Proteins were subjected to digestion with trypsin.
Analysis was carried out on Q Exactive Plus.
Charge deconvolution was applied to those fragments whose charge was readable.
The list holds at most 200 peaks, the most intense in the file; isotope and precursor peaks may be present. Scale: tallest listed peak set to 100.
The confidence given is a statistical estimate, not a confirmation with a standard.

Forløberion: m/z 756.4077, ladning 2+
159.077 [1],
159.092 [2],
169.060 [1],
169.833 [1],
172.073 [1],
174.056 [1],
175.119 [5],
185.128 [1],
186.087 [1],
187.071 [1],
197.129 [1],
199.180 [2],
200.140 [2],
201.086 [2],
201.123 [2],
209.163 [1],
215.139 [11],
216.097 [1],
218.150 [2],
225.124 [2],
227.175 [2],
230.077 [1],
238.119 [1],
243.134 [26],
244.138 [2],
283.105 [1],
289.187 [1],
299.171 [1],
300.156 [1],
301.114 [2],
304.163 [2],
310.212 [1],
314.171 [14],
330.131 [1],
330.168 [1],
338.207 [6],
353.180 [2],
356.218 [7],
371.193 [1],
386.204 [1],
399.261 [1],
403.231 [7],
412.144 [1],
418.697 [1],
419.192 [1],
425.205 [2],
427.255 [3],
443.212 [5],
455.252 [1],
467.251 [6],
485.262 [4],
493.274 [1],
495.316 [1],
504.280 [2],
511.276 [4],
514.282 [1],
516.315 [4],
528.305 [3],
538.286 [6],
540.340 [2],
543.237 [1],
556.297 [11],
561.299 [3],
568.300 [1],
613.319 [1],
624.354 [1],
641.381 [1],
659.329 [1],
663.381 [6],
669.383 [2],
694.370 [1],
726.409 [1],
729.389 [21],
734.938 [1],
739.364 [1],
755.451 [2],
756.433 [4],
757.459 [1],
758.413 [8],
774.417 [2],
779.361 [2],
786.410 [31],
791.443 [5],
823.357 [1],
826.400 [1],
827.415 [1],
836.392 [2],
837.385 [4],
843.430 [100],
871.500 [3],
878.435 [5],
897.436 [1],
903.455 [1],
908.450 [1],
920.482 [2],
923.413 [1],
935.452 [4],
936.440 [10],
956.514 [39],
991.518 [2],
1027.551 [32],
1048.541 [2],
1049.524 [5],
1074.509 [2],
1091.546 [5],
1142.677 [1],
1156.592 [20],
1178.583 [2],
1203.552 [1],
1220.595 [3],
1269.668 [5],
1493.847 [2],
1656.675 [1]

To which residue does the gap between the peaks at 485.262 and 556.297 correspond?
The interval measures 71.035 and matches alanine (A), residue mass 71.037.

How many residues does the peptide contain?
A total of 15 residues.

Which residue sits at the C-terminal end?
Arginine (R)

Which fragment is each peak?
[(175.119, "y1 +R"), (304.163, "y2 +E"), (504.280, "y4 +SL"), (561.299, "y5 +G"), (729.389, "y7 +PA"), (786.410, "y8 +G"), (843.430, "y9 +G"), (956.514, "y10 +L"), (1027.551, "y11 +A"), (514.282, "y11++"), (1156.592, "y12 +E"), (1269.668, "y13 +L"), (243.134, "b2 +EL"), (356.218, "b3 +L"), (485.262, "b4 +E"), (556.297, "b5 +A"), (669.383, "b6 +L"), (726.409, "b7 +G"), (826.400, "y9-NH3"), (225.124, "b2-H2O"), (338.207, "b3-H2O"), (467.251, "b4-H2O"), (538.286, "b5-H2O"), (215.139, "a2"), (528.305, "a5"), (185.128, "internal AL"), (199.180, "internal LL-CO"), (201.086, "internal EA"), (201.123, "internal SL"), (216.097, "internal AGS"), (227.175, "internal LL"), (299.171, "internal ALGG"), (314.171, "internal LEA"), (330.168, "internal SLE"), (371.193, "internal EALG"), (427.255, "internal LLEA"), (244.138, "b2 iso1")]

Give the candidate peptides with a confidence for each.
ELLEALGGPAGSLER [99%]

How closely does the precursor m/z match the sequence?
That is an error of +1.1 ppm, since the calculated m/z is 756.4068.

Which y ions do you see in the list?
y1, y2, y4, y5, y7, y8, y9, y10, y11, y12 and y13.